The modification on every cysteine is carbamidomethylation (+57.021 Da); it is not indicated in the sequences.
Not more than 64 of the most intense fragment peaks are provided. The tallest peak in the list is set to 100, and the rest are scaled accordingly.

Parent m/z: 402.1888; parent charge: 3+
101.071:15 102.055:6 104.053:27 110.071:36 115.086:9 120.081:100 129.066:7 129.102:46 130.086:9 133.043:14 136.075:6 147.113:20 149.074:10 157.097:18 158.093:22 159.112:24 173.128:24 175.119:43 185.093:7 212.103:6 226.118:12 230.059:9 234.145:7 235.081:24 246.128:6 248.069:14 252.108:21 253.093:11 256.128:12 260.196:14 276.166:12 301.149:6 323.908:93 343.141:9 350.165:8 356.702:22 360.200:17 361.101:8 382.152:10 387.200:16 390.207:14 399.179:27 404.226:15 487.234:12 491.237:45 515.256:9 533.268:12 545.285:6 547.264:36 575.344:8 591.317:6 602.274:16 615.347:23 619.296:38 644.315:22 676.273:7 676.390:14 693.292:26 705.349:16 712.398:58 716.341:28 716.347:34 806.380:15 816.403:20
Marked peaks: 175.119 y1+, 276.166 y2+, 404.226 y3+, 533.268 y4+, 693.292 y5+, 806.380 y6+, 399.179 b3+, 158.093 y1-NH3+, 387.200 y3-NH3+, 515.256 y4-H2O+, 676.273 y5-NH3+, 382.152 b3-NH3+, 101.071 immonium Q, 102.055 immonium E, 110.071 immonium H, 120.081 immonium F, 133.043 immonium C(cam)
Proposed sequence: FNHICEQTR - 99%
Modifications: only the fixed ones; Molecular formula: C50H77N17O16S; Share of listed intensity explained: 30%; Cleavages seen: 6 of 8; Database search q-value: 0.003; Measured neutral mass: 1203.545 Da

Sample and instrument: The digesting enzyme was trypsin. The peptides were measured on Orbitrap Fusion Lumos.